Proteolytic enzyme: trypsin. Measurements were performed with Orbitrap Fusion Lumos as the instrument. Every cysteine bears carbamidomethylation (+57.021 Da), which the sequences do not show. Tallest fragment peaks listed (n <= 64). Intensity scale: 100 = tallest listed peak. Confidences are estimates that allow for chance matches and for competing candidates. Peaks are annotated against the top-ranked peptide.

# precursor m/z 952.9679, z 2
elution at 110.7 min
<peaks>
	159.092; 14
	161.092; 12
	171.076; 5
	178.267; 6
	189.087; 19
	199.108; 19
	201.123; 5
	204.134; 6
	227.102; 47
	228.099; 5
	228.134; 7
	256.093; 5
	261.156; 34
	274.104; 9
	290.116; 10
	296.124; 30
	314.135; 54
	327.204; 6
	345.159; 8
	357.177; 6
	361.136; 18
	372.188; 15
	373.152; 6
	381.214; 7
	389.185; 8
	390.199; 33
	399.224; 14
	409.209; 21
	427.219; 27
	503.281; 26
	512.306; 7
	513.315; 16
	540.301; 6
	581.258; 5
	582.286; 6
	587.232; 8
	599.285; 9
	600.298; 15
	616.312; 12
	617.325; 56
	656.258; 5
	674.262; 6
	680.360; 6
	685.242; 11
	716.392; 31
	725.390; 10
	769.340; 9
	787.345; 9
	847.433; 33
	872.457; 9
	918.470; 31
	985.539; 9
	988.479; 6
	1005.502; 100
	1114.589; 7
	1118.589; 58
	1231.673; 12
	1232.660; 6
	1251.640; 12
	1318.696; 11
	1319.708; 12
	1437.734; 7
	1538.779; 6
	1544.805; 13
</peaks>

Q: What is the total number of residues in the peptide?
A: The peptide has 19 residues.

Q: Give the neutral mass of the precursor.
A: Neutral mass = 2 × (m/z − 1.00728) = 1903.921 Da.

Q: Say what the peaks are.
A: 204.134 y2 +GK | 261.156 y3 +G | 390.199 y4 +E | 503.281 y5 +L | 617.325 y6 +N | 716.392 y7 +V | 847.433 y8 +M | 918.470 y9 +A | 1005.502 y10 +S | 1118.589 y11 +I | 1231.673 y12 +L | 1318.696 y13 +S | 1544.805 y15 +PE | 189.087 b2 +ST | 361.136 b4 +GD | 587.232 b6 +PE | 674.262 b7 +S | 787.345 b8 +L | 372.188 y4-H2O | 600.298 y6-NH3 | 988.479 y10-NH3 | 171.076 b2-H2O | 228.099 b3-H2O | 656.258 b7-H2O | 769.340 b8-H2O | 161.092 a2 | 199.108 internal PE-CO | 201.123 internal SL | 227.102 internal PE | 228.134 internal NL | 256.093 internal TGD-H2O | 274.104 internal TGD | 290.116 internal SAM | 296.124 internal PES-H2O | 314.135 internal PES | 327.204 internal VNL | 345.159 internal MVN | 357.177 internal NLE | 389.185 internal SAMV | 427.219 internal PESL | 540.301 internal PESLI | 1319.708 y13 isotope

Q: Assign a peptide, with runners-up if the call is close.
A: STGDPESLISAMVNLEGGK
Assignment confidence: very high, 99%

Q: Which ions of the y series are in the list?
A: y2, y3, y4, y5, y6, y7, y8, y9, y10, y11, y12, y13 and y15.